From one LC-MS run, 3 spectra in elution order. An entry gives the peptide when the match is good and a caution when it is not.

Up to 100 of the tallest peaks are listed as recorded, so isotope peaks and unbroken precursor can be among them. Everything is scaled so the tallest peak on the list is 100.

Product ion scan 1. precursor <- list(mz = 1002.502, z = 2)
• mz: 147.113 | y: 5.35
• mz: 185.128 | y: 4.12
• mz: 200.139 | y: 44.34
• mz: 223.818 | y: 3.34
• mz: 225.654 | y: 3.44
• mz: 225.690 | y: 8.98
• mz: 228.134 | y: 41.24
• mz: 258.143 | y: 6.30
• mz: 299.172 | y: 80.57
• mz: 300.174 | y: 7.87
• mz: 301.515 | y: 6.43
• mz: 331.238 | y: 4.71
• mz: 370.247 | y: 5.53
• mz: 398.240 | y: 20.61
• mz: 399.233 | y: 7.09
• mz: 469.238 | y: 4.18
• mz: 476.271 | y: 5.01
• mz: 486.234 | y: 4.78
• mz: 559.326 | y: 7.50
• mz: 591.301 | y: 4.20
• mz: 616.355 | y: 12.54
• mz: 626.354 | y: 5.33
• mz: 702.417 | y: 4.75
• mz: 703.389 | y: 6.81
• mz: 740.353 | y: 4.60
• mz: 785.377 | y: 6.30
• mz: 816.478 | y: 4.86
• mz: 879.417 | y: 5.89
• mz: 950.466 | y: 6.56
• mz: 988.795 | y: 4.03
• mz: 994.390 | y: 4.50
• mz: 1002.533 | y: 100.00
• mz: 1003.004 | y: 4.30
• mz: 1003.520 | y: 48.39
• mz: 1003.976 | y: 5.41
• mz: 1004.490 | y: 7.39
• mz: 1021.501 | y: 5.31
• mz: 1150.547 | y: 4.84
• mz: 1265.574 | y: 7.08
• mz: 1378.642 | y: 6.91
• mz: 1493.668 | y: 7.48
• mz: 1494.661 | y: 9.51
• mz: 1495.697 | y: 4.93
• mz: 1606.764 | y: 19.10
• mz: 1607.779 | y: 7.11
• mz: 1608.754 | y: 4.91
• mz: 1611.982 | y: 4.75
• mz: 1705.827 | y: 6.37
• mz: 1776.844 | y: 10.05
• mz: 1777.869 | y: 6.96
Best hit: [+57.0215]-AVAVLDLDEAAC[+57.0215]KDTVEK, probability 70%
Matched peaks: 299.172 is b3, 200.139 is a2, 228.134 is b2, 398.240 is b4, 1606.764 is y14, 1776.844 is y16, 1494.661 is y13 isotope, 300.174 is b3 isotope, 1493.668 is y13, 1004.490 is y9-NH3, 1607.779 is y14 isotope, 1265.574 is y11, 1378.642 is y12, 950.466 is y8, 1705.827 is y15, 258.143 is y2-H2O, 879.417 is y7, 370.247 is a4, 147.113 is y1, 626.354 is b6, 1021.501 is y9, 476.271 is y4, 1150.547 is y10, 591.301 is y5

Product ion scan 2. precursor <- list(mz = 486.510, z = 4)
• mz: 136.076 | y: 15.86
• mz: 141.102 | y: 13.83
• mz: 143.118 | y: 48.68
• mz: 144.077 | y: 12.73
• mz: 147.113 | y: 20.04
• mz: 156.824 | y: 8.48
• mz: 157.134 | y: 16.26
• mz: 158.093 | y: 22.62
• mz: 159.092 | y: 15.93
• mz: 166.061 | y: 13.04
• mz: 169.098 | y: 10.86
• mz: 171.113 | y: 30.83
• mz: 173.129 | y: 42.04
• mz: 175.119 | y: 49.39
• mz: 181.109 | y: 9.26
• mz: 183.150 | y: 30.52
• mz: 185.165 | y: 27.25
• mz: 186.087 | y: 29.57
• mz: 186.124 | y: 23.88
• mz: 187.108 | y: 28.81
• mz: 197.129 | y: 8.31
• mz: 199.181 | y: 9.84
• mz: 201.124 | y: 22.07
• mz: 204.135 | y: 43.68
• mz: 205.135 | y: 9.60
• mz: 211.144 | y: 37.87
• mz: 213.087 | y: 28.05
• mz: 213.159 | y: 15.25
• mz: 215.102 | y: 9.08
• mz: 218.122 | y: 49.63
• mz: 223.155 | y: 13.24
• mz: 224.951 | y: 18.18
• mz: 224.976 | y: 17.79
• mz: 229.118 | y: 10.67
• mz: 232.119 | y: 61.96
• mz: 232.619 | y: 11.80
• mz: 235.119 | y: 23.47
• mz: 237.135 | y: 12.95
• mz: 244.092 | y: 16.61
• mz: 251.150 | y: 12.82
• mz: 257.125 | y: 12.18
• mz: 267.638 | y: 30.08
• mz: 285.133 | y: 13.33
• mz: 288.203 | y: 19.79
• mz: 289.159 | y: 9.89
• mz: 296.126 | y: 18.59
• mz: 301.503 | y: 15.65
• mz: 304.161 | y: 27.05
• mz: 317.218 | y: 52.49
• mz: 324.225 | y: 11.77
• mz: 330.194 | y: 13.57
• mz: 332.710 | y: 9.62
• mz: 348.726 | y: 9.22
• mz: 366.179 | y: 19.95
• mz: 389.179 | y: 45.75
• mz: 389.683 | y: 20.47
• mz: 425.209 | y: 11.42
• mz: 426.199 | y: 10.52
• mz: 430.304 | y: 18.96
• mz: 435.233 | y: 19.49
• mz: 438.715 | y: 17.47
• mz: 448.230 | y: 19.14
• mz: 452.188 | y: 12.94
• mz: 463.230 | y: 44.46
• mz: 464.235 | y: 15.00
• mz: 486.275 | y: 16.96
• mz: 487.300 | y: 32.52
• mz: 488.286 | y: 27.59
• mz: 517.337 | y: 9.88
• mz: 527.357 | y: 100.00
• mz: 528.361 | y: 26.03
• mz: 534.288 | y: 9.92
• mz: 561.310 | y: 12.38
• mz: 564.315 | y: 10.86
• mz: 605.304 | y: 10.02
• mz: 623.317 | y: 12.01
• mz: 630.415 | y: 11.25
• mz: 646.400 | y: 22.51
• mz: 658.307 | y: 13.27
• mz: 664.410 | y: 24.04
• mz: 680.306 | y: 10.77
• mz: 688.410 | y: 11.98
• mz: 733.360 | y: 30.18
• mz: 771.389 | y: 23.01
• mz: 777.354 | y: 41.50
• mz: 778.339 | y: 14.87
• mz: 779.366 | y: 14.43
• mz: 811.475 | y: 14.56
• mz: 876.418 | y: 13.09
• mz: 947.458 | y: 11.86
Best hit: PDIHAAGDVANAFHPLLGK, probability 99%
Modifications: none | Formula: C88H135N25O25 | Explained intensity: 41% | Specificity: one end was not made by the enzyme
Matched peaks: 527.357 is y5, 232.119 is b4^2+, 317.218 is y3, 389.179 is b8^2+, 463.230 is b4, 204.135 is y2, 777.354 is b8, 267.638 is b5^2+, 187.108 is y2-NH3, 213.087 is b2, 528.361 is y5 isotope, 664.410 is y6, 186.124 is y2-H2O, 389.683 is b8^2+ isotope, 147.113 is y1, 366.179 is internal-DIH, 435.233 is a4, 430.304 is y4, 438.715 is b9^2+, 244.092 is internal-AGD, 464.235 is b4 isotope, 811.475 is y7, 876.418 is b9, 257.125 is internal-ANA, 947.458 is b10, 232.619 is b4^2+ isotope, 324.225 is internal-PLL, 605.304 is b6, 332.710 is y6^2+

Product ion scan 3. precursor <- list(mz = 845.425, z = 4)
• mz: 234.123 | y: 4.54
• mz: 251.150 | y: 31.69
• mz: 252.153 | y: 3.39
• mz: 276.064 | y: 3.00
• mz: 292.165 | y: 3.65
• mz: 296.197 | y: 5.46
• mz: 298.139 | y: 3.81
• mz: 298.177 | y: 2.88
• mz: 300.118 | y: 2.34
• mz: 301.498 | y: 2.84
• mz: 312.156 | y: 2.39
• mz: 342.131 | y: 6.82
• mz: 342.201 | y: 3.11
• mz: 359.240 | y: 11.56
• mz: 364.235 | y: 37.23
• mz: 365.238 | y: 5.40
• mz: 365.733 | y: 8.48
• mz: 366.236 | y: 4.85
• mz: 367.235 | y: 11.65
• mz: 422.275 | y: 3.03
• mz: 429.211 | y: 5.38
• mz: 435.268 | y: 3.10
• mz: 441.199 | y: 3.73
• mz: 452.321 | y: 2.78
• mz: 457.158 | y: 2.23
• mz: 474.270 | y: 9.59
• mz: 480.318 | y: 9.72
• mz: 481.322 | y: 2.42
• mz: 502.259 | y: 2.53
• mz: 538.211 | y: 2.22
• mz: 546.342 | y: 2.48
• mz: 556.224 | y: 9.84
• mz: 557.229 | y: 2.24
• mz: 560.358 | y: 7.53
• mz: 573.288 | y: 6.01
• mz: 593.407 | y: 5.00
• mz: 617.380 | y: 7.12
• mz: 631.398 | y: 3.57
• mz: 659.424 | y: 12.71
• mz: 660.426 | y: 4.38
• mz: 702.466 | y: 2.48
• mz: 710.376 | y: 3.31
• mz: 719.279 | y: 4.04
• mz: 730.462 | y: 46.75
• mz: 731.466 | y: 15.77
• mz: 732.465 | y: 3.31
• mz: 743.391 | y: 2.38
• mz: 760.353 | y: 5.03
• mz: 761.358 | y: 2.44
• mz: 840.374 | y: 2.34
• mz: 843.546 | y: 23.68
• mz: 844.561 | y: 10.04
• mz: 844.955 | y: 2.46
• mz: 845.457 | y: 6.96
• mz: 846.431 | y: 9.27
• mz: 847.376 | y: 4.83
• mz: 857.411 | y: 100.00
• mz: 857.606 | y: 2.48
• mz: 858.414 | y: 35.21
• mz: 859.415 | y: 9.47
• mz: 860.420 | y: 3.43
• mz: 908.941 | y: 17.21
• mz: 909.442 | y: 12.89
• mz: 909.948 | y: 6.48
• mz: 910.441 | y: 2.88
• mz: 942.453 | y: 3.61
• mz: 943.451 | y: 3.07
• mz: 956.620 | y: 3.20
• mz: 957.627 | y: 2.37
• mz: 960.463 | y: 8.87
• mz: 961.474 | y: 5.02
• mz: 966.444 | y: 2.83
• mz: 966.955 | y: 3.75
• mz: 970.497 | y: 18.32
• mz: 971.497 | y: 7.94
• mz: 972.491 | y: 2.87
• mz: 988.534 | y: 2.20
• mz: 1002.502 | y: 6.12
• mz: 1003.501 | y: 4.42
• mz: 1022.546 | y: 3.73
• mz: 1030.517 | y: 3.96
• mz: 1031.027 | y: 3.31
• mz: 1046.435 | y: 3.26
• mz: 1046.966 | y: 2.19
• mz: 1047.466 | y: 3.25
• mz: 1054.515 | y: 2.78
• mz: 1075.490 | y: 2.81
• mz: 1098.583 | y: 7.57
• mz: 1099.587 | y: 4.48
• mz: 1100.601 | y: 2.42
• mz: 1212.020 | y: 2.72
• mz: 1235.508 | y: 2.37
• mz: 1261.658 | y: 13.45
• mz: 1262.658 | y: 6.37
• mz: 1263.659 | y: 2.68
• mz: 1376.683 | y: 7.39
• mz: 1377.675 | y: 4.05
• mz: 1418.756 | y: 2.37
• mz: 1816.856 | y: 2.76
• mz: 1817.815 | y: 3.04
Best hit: LHIPVVAILDTNC[+57.0215]DPDEVDYKIPGNDDAIR as its M+1 isotope, probability 85%; alternatively LHIPVVAILDTN[+0.9840]C[+57.0215]DPDEVDYKIPGNDDAIR, probability 10%
Modifications: carbamidomethylation on C13 | Formula: C147H233N39O50S | Explained intensity: 78% | Organism: Streptomyces peucetius
Matched peaks for the leading candidate: 857.411 is y8, 730.462 is b7, 364.235 is b3, 858.414 is y8 isotope, 251.150 is b2, 843.546 is b8, 970.497 is y9, 908.941 is y16^2+, 731.466 is b7 isotope, 1261.658 is y11, 909.442 is y16^2+ isotope, 659.424 is b6, 367.235 is internal-PVVA, 359.240 is y3, 556.224 is internal-PDEVD, 480.318 is internal-PVVAI, 474.270 is y4, 859.415 is y8 2nd isotope, 365.733 is b7^2+, 971.497 is y9 isotope, 1098.583 is y10, 560.358 is b5, 1376.683 is y12, 342.131 is internal-PDE, 909.948 is y16^2+ 2nd isotope, 1262.658 is y11 isotope, 296.197 is internal-PVV, 365.238 is b3 isotope, 429.211 is y8^2+, 760.353 is y7, 593.407 is internal-PVVAIL, 366.236 is b7^2+ isotope, 1099.587 is y10 isotope, 660.426 is b6 isotope, 1377.675 is y12 isotope, 966.955 is y17^2+ isotope, 441.199 is internal-PDEV, 292.165 is internal-YK, 860.420 is y8 3rd isotope, 252.153 is b2 isotope, 732.465 is b7 2nd isotope, 956.620 is b9, 342.201 is internal-ILD, 422.275 is b8^2+, 276.064 is internal-C[+57.0215]D, 910.441 is y16^2+ 3rd isotope, 966.444 is y17^2+, 1816.856 is y16, 1263.659 is y11 2nd isotope, 702.466 is a7, 761.358 is y7 isotope, 481.322 is internal-PVVAI isotope, 957.627 is b9 isotope, 840.374 is y8-NH3, 557.229 is internal-PDEVD isotope, 457.158 is internal-DPDE

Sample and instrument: Taxonomy: Streptomyces peucetius subsp. caesius. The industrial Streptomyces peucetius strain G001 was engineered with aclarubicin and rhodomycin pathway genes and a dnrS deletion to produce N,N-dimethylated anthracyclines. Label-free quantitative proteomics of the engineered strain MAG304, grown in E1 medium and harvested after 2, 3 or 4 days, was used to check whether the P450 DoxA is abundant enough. Protease used: trypsin. Data were collected with HCD fragmentation on Q Exactive HF.